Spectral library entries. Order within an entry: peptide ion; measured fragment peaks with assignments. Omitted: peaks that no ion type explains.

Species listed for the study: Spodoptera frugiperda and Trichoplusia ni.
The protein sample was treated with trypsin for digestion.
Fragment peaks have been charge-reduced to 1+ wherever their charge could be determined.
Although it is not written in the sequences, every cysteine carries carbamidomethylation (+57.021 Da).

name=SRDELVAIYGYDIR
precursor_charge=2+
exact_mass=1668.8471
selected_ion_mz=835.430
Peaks
136.076 (rel. 11) immonium Y
158.092 (rel. 3) y1-NH3
175.119 (rel. 21) y1
227.114 (rel. 5) b2-NH3
244.142 (rel. 3) b2
271.175 (rel. 6) y2-NH3
288.203 (rel. 100) y2
342.141 (rel. 3) b3-NH3
359.167 (rel. 6) b3
460.218 (rel. 3) a4
471.183 (rel. 5) b4-NH3
488.211 (rel. 6) b4
584.268 (rel. 3) b5-NH3
700.363 (rel. 3) b6
771.402 (rel. 4) b7
786.379 (rel. 5) y6
856.494 (rel. 3) a8
884.487 (rel. 6) b8
899.462 (rel. 3) y7
970.500 (rel. 9) y8
1069.567 (rel. 7) y9
1104.574 (rel. 2) b10
1182.655 (rel. 4) y10
1382.659 (rel. 53) b12
1426.723 (rel. 4) y12
1669.855 (rel. 98) parent
$$$$
Confidence: very high, 99%

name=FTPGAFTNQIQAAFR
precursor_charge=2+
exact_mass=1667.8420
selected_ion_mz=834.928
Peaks
120.081 (rel. 42) immonium F
127.087 (rel. 9) internal-PG-CO
155.082 (rel. 62) internal-PG
175.119 (rel. 25) y1
221.128 (rel. 37) a2
226.119 (rel. 98) internal-PGA
231.113 (rel. 6) b2-H2O
249.123 (rel. 15) b2
322.187 (rel. 17) y2
327.165 (rel. 6) internal-TPGA
373.187 (rel. 22) internal-PGAF
393.224 (rel. 20) y3
446.240 (rel. 6) a5
456.226 (rel. 22) b5-H2O
464.262 (rel. 31) y4
474.237 (rel. 10) b5
575.295 (rel. 8) y5-NH3
588.278 (rel. 5) internal-PGAFTN
592.320 (rel. 49) y5
705.404 (rel. 48) y6
816.435 (rel. 7) y7-NH3
930.478 (rel. 7) y8-NH3
947.505 (rel. 62) y8
1031.528 (rel. 10) y9-NH3
1048.553 (rel. 89) y9
1178.601 (rel. 5) y10-NH3
1195.621 (rel. 62) y10
1266.658 (rel. 21) y11
1323.681 (rel. 41) y12
1402.715 (rel. 22) y13-H2O
1420.732 (rel. 100) y13
$$$$
Confidence: very high, 99%

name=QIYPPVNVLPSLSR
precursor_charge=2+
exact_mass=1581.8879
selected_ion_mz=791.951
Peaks
136.076 (rel. 23) immonium Y
169.134 (rel. 6) internal-PV-CO
175.119 (rel. 4) y1
197.129 (rel. 11) internal-PV
214.155 (rel. 29) a2
224.139 (rel. 10) b2-H2O
225.123 (rel. 2) b2-NH3
233.128 (rel. 4) internal-YP-CO
242.150 (rel. 16) b2
261.124 (rel. 2) internal-YP
294.181 (rel. 4) internal-PPV
311.172 (rel. 2) internal-PVN
387.203 (rel. 5) b3-H2O
388.185 (rel. 2) b3-NH3
405.214 (rel. 4) b3
408.224 (rel. 3) internal-PPVN
410.240 (rel. 3) internal-PVNV
507.293 (rel. 4) internal-PPVNV
542.293 (rel. 2) y5-NH3
559.320 (rel. 15) y5
620.377 (rel. 4) internal-PPVNVL
672.404 (rel. 9) y6
771.472 (rel. 4) y7
885.515 (rel. 12) y8
984.584 (rel. 4) y9
1081.636 (rel. 26) y10
1160.670 (rel. 3) y11-H2O
1161.668 (rel. 3) y11-NH3
1178.689 (rel. 100) y11
1341.753 (rel. 11) y12
$$$$
Confidence: very high, 99%

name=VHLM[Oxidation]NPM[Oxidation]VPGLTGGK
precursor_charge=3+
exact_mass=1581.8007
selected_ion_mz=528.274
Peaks
110.072 (rel. 35) immonium H
129.102 (rel. 32) y1-H2O
130.086 (rel. 14) y1-NH3
147.113 (rel. 21) y1
155.082 (rel. 13) internal-PG
187.144 (rel. 8) internal-LT-CO
204.135 (rel. 12) y2
215.139 (rel. 12) internal-LT
237.136 (rel. 15) b2
245.096 (rel. 14) internal-PM[Oxidation]
258.145 (rel. 8) y6-NH3^2
261.156 (rel. 14) y3
268.166 (rel. 9) internal-PGL
350.220 (rel. 9) b3
362.204 (rel. 23) y4
532.310 (rel. 18) y6
611.294 (rel. 91) b5
629.363 (rel. 100) y7
708.350 (rel. 15) b6
728.430 (rel. 11) y8
$$$$
Confidence: very high, 99%